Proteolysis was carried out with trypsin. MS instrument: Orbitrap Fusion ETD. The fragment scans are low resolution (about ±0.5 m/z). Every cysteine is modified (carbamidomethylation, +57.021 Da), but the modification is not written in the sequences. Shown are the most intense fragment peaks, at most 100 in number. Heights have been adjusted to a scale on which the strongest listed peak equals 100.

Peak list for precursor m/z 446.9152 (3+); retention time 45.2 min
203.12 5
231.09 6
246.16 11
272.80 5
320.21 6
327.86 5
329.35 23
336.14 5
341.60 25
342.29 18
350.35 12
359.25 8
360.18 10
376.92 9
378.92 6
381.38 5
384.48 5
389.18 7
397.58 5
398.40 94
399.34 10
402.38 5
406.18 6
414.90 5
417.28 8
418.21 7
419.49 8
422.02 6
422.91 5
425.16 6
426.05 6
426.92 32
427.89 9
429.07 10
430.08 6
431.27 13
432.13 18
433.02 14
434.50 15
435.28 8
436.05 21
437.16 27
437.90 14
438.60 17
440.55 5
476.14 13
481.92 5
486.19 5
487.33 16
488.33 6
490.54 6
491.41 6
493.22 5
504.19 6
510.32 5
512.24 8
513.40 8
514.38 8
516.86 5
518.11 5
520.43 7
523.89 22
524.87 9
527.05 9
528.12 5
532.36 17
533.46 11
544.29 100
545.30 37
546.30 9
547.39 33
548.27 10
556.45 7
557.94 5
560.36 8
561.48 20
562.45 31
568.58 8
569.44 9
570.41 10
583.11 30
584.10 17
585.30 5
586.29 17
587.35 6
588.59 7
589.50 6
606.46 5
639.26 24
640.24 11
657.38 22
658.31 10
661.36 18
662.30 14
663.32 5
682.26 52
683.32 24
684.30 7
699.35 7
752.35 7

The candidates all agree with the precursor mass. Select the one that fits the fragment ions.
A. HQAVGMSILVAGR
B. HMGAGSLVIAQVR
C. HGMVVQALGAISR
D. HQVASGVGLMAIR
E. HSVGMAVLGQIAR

E, peptide HSVGMAVLGQIAR. Ion matches (b and y): 4 for A, 8 for B, 3 for C, 6 for D and 18 for E.

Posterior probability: 99%
Matched peaks:
246.16: y_2
329.35: y_6++
341.60: b_7++
359.25: y_3
398.40: b_8++
426.92: b_9++
487.33: y_4
488.33: y_4 iso1
512.24: b_5
544.29: y_5
545.30: y_5 iso1
547.39: b_11++
583.11: b_12++ or b_6
657.38: y_6
658.31: y_6 iso1
682.26: b_7
683.32: b_7 iso1